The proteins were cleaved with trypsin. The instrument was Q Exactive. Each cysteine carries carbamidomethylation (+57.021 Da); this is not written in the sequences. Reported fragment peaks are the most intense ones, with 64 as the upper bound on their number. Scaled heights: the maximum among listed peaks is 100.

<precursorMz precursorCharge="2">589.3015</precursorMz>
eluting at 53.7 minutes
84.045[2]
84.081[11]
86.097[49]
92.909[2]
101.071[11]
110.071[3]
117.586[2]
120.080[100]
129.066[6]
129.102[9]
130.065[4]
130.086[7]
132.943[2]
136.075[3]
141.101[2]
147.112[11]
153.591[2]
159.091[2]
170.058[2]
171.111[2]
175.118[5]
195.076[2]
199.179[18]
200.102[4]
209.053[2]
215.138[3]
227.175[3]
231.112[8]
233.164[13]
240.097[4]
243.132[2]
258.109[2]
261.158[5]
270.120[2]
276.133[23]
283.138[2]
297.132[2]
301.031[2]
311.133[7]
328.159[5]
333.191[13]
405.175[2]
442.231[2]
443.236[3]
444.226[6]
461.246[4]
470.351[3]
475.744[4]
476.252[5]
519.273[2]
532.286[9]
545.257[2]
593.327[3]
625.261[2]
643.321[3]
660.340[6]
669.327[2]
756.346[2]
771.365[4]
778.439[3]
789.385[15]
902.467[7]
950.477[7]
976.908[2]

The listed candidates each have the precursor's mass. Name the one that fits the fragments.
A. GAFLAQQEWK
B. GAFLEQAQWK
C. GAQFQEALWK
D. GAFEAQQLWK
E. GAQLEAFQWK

B. The b and y ion matches total 6 for A, 9 for B, 4 for C, 6 for D and 4 for E.

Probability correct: 0.99
Fragment ions: {"Imm-E-H2O": 84.045, "Imm-K-NH3": 84.081, "Imm-L/I": 86.097, "a2": 101.071, "Imm-F": 120.080, "b2": 129.066, "y1-H2O": 129.102, "y1-NH3": 130.086, "y1": 147.112, "Imm-W": 159.091, "int(QA)": 200.102, "int(LE-CO)": 215.138, "int(FL-CO)": 233.164, "int(EQ-H2O)": 240.097, "int(LE)": 243.132, "int(EQ)": 258.109, "int(FL)": 261.158, "b3": 276.133, "int(QAQ)": 328.159, "y2": 333.191, "y3-H2O": 443.236, "y3-NH3": 444.226, "y3": 461.246, "y4": 532.286, "y5-NH3": 643.321, "y5": 660.340, "y6": 789.385, "y7": 902.467}